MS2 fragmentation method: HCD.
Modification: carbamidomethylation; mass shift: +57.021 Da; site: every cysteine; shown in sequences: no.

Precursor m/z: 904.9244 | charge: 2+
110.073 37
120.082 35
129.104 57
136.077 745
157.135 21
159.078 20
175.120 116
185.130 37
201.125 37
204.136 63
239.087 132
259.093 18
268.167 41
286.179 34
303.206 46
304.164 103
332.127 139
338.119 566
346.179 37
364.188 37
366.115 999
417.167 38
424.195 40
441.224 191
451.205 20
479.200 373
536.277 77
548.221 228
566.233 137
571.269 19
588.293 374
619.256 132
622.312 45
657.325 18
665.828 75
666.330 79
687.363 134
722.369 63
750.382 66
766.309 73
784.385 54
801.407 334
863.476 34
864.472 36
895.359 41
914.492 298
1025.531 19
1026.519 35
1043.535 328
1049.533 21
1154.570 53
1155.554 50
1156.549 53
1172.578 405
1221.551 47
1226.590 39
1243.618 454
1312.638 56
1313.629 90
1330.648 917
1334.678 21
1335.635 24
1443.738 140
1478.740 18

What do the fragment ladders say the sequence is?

The precursor appears at m/z 904.9244 with charge 2+; its neutral mass is 1807.834 Da.

y-ion ladder, read starting at the C-terminus, from H2O plus a proton (19.018):
y1 175.120: +156.102 = R
y2 304.164: +129.044 = E
y3 441.224: +137.060 = H
y4 588.293: +147.069 = F
y5 687.363: +99.070 = V
y6 801.407: +114.044 = N
y7 914.492: +113.085 = L/I
y8 1043.535: +129.043 = E
y9 1172.578: +129.043 = E
y10 1243.618: +71.040 = A
y11 1330.648: +87.030 = S
y12 1443.738: +113.090 = L/I
Subtracting the last y ion from MH+: 365.10 = an unassigned stretch

With a proton (1.007) as the starting point, the b ladder from the N-terminus reads:
b(n) 366.115: +365.108 = an unassigned stretch
b(n) 479.200: +113.085 = L/I
b(n) 566.233: +87.033 = S
b(n) 766.309: +200.076 = tentatively A + E, order unknown
b(n) 895.359: +129.050 = E
b(n) 1221.551: +326.192 = an unassigned stretch

The steps fix <gap 365.108>LSAEELNVFHER, where a mass stands for residues that they leave open. Leu and Ile weigh the same, so both are written L.

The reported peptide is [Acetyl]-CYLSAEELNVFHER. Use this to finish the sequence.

365.108 Da is [Acetyl]-C[Carbamidomethyl]Y, whose residues add up to 365.105.
Calculated mass 1807.820 Da; observed 1807.834 Da.

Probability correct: 99%
Ion assignments:
m/z 175.120: y1
m/z 304.164: y2
m/z 441.224: y3
m/z 588.293: y4
m/z 687.363: y5
m/z 801.407: y6
m/z 914.492: y7
m/z 1043.535: y8
m/z 1172.578: y9
m/z 1243.618: y10
m/z 622.312: y10^2
m/z 1330.648: y11
m/z 665.828: y11^2
m/z 1443.738: y12
m/z 722.369: y12^2
m/z 366.115: b2
m/z 479.200: b3
m/z 566.233: b4
m/z 766.309: b6
m/z 895.359: b7
m/z 1221.551: b10
m/z 424.195: y3-NH3
m/z 571.269: y4-NH3
m/z 784.385: y6-NH3
m/z 1025.531: y8-H2O
m/z 1154.570: y9-H2O
m/z 1155.554: y9-NH3
m/z 1226.590: y10-NH3
m/z 1312.638: y11-H2O
m/z 1313.629: y11-NH3
m/z 548.221: b4-H2O
m/z 619.256: b5-H2O
m/z 338.119: a2
m/z 451.205: a3
m/z 159.078: int. SA
m/z 201.125: int. LS
m/z 259.093: int. EE
m/z 346.179: int. YLS-H2O
m/z 364.188: int. YLS
m/z 417.167: int. SAEE
m/z 110.073: imm. H
m/z 120.082: imm. F
m/z 136.077: imm. Y
m/z 666.330: y11^2+i
m/z 1156.549: y9-NH3+i